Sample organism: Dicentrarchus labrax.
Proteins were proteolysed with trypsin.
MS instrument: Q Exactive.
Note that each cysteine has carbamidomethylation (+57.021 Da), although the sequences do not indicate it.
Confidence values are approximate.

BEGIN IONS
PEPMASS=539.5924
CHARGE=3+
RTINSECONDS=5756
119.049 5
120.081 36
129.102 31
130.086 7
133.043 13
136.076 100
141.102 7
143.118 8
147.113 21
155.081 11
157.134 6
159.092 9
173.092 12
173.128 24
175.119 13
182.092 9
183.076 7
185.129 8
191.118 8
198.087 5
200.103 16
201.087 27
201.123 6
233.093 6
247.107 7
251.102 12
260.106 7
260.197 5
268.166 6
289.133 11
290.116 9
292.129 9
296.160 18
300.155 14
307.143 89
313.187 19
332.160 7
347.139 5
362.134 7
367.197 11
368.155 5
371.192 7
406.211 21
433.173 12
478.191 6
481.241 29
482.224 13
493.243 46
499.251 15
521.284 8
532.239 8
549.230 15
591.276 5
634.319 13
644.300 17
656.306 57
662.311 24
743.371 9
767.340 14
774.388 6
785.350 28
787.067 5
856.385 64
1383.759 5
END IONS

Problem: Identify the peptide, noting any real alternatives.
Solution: QAIADYVAEYSVCK
Certainty: 0.99

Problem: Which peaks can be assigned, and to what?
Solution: 147.113 y1 | 307.143 y2 | 406.211 y3 | 493.243 y4 | 656.306 y5 | 785.350 y6 | 856.385 y7 | 200.103 b2 | 313.187 b3 | 499.251 b5 | 662.311 b6 | 129.102 y1-18 | 130.086 y1-17 | 289.133 y2-18 | 290.116 y2-17 | 767.340 y6-18 | 182.092 b2-18 | 183.076 b2-17 | 296.160 b3-17 | 367.197 b4-17 | 481.241 b5-18 | 482.224 b5-17 | 644.300 b6-18 | 743.371 b7-18 | 634.319 a6 | 157.134 internal AI-28 | 173.092 internal AE-28 | 185.129 internal AI | 201.087 internal AE | 233.093 internal YS-18 | 251.102 internal YS | 260.106 internal VC | 300.155 internal IAD | 347.139 internal SVC | 371.192 internal AIAD | 133.043 immonium C(cam) | 136.076 immonium Y